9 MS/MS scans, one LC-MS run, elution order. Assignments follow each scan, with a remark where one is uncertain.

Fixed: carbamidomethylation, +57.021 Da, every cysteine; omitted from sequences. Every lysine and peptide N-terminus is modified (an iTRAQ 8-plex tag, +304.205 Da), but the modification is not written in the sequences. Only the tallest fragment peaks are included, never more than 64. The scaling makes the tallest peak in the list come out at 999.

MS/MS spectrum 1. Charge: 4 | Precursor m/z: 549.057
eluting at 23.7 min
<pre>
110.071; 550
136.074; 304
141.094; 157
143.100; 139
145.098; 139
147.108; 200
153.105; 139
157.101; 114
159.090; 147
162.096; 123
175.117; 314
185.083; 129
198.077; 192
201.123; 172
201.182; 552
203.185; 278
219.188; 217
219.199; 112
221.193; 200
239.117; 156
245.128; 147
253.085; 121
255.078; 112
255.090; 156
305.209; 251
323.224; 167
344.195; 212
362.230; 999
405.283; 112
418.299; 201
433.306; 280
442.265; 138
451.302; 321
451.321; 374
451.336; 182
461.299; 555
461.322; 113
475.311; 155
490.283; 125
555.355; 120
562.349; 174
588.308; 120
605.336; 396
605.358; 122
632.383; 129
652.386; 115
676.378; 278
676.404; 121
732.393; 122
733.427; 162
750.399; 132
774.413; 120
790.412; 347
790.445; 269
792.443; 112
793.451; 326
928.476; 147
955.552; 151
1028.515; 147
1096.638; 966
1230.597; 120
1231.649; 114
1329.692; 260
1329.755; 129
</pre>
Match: GVTSTIVTTTHNAPFVSR at M+1
Confidence: very high, 99%
Share of listed intensity explained: 38% | Backbone bonds with an ion: 10 of 17 | Protein: Glycosyltransferase (Ahy_A03g014487, A0A445DY27) | Protein positions: 35-52 | Species: Arachis hypogaea
What each peak is: Imm-H at 110.071, y(1) at 175.117, y(2)-NH3 at 245.128, cleaved tag at 305.209, y(3)-NH3 at 344.195, b(1) at 362.230, a(2) at 433.306, b(2) at 461.299, y(4)-H2O at 490.283, b(3) at 562.349, y(5)-NH3 at 588.308, y(5) at 605.336, y(6) at 676.378, b(12)-NH3 2+ at 750.399, y(7) at 790.412, y(9) at 1028.515, y(11) at 1230.597, y(12) at 1329.692

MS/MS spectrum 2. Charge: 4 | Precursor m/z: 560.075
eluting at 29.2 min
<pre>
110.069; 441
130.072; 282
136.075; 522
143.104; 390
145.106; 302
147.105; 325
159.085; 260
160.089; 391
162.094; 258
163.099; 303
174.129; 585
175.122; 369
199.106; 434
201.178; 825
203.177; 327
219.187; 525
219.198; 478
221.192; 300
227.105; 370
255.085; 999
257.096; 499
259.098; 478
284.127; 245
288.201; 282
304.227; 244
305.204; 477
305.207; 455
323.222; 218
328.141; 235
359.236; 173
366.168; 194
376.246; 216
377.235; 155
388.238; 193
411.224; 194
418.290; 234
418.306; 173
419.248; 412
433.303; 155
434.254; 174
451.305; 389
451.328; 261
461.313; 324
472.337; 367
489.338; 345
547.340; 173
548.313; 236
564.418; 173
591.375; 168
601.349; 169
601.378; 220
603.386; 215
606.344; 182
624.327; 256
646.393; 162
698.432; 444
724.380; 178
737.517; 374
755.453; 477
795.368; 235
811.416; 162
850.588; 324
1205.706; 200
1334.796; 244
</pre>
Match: KLPEEEFGPEIAIR at M+1
Confidence: high, 90%
Share of listed intensity explained: 17% | Backbone bonds with an ion: 11 of 13
What each peak is: y(1) at 175.122, y(2) at 288.201, y(3) at 359.236, y(4) at 472.337, y(5) at 601.378, b(5) 2+ at 603.386, y(6) at 698.432, b(1) at 737.517, y(7) at 755.453, b(2) at 850.588, b(6) at 1334.796

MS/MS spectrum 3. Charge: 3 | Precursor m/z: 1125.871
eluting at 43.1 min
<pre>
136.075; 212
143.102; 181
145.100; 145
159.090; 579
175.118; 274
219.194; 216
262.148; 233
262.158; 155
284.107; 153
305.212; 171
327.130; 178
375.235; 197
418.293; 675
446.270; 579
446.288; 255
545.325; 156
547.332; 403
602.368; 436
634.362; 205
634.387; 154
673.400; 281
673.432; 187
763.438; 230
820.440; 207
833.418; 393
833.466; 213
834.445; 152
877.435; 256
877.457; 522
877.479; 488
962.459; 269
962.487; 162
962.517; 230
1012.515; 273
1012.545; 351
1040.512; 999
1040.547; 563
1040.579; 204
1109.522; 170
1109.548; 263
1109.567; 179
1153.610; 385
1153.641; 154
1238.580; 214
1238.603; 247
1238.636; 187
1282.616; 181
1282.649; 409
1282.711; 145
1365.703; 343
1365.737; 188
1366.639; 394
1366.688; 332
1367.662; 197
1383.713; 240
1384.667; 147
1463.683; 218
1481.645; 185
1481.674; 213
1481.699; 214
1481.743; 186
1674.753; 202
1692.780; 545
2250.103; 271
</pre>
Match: IESEGGYIETWNPNN[+0.9840]QEFQ[+0.9840]CAGVALSR
Confidence: moderate, 70%
Alternative assignments: IESEGGYIETWNPNNQEFQ[+0.9840]CAGVALSR at M+1, very low, 10%; IESEGGYIETWNPNNQEFECAGVALSR at M+1, very low, 10%
What each peak is for the leading candidate: Imm-Y at 136.075, Imm-W at 159.090, y(1) at 175.118, y(2) at 262.148, cleaved tag at 305.212, int PNN[+0.9840] at 327.130, y(3) at 375.235, b(1) at 418.293, y(4) at 446.270, b(2) at 547.332, y(6) at 602.368, b(3) at 634.362, y(7) at 673.400, b(5) at 820.440, y(8) at 833.418, b(6) at 877.457, y(9) at 962.459, b(7) at 1040.512, y(10) at 1109.548, b(8) at 1153.610, y(11) at 1238.580, b(9) at 1282.649, b(10)-H2O at 1365.703, y(12) at 1366.639, b(10) at 1383.713, y(13)-H2O at 1463.683, y(13) at 1481.674, y(15)-H2O at 1674.753, y(15) at 1692.780

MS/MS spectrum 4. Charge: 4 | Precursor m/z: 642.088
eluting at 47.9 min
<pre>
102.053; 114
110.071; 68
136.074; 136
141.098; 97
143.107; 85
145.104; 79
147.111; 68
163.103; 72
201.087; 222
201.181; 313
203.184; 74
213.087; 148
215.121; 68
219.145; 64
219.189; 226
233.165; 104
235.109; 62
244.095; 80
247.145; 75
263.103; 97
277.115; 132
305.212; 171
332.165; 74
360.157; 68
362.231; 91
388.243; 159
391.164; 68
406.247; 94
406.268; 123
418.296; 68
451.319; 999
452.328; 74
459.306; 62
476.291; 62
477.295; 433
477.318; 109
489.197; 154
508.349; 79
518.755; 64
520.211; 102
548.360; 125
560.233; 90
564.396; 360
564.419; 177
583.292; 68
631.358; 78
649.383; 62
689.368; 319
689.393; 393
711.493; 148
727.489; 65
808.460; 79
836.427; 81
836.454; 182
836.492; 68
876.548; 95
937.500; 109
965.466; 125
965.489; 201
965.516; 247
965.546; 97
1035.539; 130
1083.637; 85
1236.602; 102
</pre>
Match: TAPDFEAEAVFDQEFIK
Confidence: very high, 99%
Share of listed intensity explained: 37% | Backbone bonds with an ion: 8 of 16 | Specificity: one end was not made by the enzyme
What each peak is: cleaved tag at 305.212, int PDF at 360.157, int FDQ at 391.164, b(1) at 406.268, y(1) at 451.319, b(2) at 477.295, int PDFE at 489.197, int PDFEA at 560.233, y(2) at 564.396, b(4) at 689.368, b(5) at 836.454, b(6) at 965.489, b(9) at 1236.602

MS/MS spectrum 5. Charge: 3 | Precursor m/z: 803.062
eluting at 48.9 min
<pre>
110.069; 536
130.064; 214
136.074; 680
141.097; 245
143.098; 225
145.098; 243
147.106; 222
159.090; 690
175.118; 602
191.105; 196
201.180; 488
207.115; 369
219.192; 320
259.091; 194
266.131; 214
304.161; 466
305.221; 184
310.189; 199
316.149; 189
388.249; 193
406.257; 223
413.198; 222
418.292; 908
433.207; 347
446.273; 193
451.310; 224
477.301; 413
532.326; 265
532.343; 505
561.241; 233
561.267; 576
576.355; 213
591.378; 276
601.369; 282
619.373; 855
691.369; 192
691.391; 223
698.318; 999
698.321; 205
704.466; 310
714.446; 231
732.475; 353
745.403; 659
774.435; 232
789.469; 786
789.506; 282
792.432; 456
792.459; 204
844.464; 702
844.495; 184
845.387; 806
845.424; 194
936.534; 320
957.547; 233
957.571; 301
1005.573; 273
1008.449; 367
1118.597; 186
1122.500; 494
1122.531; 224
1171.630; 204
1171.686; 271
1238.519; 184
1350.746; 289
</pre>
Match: LNSLGFSFDNYFHQEER
Confidence: very high, 99%
Share of listed intensity explained: 43% | Backbone bonds with an ion: 13 of 16 | Specificity: one end was not made by the enzyme
What each peak is: Imm-H at 110.069, Imm-Y at 136.074, y(1) at 175.118, int EE at 259.091, y(2) at 304.161, b(1) at 418.292, y(3) at 433.207, b(2) at 532.343, y(4) at 561.267, a(3) at 591.378, b(3)-H2O at 601.369, b(3) at 619.373, y(5) at 698.321, b(4)-H2O at 714.446, b(5) at 789.469, y(6) at 845.387, b(6) at 936.534, b(7)-H2O at 1005.573, y(7) at 1008.449, y(8) at 1122.500

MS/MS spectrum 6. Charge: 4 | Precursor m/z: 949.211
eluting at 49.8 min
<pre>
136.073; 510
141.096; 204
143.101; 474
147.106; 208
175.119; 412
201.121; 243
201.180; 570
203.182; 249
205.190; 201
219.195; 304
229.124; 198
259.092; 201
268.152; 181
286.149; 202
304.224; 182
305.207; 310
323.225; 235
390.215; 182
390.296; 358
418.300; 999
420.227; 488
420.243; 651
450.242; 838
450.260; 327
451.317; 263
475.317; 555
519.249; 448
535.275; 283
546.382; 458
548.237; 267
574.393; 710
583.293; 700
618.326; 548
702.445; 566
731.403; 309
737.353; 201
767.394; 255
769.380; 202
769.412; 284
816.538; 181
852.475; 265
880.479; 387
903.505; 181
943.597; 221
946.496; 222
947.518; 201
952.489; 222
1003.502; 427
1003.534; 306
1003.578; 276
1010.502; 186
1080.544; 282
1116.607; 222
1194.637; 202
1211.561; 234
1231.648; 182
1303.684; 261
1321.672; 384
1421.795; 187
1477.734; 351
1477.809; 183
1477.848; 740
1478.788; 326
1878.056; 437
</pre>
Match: DYPSLESDNTLNDYSTVDDLDIGSQLVENTR at M+1
Confidence: moderate, 75%
Alternative assignments: DYPSLESDNTLN[+0.9840]DYSTVDDLDIGSQLVENTR, very low, 10%; DYPSLESDN[+0.9840]TLNDYSTVDDLDIGSQLVENTR, very low, 5%
What each peak is for the leading candidate: Imm-Y at 136.073, y(1) at 175.119, y(3) at 390.215, b(1) at 420.243, y(4) at 519.249, b(2) at 583.293, y(5) at 618.326, y(6) at 731.403, b(4) at 767.394, a(5) at 852.475, b(5) at 880.479, y(8) at 946.496, y(9) at 1003.502, y(10) at 1116.607, b(8) at 1211.561, y(11) at 1231.648

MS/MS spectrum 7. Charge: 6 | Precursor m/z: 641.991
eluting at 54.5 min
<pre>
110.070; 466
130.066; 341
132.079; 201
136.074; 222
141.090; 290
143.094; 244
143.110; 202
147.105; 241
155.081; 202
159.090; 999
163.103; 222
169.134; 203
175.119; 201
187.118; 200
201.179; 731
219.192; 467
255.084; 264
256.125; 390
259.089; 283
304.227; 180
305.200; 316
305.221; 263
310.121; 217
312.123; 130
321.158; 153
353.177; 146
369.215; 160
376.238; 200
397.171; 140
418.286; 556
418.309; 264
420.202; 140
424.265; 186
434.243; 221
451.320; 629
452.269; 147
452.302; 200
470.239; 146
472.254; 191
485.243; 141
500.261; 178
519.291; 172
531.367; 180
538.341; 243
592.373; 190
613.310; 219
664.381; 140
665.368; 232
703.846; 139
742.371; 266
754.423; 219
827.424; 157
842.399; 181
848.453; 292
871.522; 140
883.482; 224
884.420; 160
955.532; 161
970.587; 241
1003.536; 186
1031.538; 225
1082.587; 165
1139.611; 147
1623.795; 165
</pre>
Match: LMDYGFHGPTMSWPVPGTLMIEPTESESK at M+1
Confidence: low, 50%
Alternative assignments: another sequence or form, low, 50%
What each peak is: Imm-H at 110.070, Imm-Y at 136.074, Imm-W at 159.090, int PGTL at 369.215, y(1) at 451.320, int SWPV at 470.239, y(2) at 538.341, b(8) 2+ at 613.310, y(4) at 754.423, b(4) at 827.424, y(5) at 883.482

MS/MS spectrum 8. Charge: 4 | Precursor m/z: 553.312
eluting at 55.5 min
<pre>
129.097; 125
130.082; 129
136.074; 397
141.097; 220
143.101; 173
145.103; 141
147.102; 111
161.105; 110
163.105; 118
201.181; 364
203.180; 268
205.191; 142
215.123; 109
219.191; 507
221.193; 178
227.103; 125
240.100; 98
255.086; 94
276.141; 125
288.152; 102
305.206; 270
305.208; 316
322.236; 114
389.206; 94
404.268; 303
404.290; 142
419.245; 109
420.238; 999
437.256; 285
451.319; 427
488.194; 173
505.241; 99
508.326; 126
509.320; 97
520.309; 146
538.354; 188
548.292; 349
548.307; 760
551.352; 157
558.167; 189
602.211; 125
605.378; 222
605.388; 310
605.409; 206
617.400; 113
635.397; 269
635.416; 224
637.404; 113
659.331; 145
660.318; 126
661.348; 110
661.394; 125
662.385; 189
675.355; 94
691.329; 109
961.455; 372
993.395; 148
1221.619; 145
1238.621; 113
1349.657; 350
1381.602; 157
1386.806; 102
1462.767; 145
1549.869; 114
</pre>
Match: DQIYDIFQLLPSK and a sodium ion in place of a proton (+21.982 Da), position not fixed by the fragments
Confidence: high, 90%
What each peak is: Imm-Y at 136.074, b(1) at 420.238, y(1) at 451.319, a(2) at 520.309, y(2) at 538.354, b(2) at 548.292, y(3)-H2O at 617.400, y(3) at 635.397, b(3) at 661.394, b(5) at 961.455, b(7) at 1221.619, b(8) at 1349.657, y(9) at 1386.806, b(9) at 1462.767, y(10) at 1549.869

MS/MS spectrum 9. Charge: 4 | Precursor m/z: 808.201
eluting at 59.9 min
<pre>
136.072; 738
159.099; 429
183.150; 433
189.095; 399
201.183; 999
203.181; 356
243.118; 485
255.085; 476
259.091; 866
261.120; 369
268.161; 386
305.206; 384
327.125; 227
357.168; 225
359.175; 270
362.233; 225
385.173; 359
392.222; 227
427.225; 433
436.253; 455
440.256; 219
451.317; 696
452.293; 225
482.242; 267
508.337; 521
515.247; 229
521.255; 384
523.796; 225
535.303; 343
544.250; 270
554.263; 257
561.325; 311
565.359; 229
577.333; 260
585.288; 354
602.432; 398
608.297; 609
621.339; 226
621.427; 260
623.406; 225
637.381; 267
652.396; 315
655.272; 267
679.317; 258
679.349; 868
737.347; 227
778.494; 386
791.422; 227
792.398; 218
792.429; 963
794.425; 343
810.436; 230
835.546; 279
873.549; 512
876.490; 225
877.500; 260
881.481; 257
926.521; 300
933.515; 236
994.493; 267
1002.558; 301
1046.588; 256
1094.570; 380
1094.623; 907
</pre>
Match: MGN[+0.9840]ALPLTDMPLGTAIHNIEITLGK
Confidence: high, 90%
Share of listed intensity explained: 21% | Backbone bonds with an ion: 9 of 24 | Protein: Large ribosomal subunit protein uL2c (rpl2, A0A191UJD3) | Protein positions: 124-148 | Species: Arachis hypogaea
What each peak is: b(1) at 436.253, y(1) at 451.317, y(2) at 508.337, b(3) at 608.297, y(3) at 621.427, b(4) at 679.349, b(5) at 792.429, y(5) at 835.546, b(7) at 1002.558

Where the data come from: Material from Arachis hypogaea was analysed. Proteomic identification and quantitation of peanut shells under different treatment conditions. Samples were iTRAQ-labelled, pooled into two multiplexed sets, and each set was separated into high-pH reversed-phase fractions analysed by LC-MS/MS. The sample: run type: fraction series; material: shell; extract: high-pH reversed-phase peptide fraction; itraq channels: mixed treatment conditions. Protein cleavage by trypsin. Acquisition was done on TripleTOF 5600.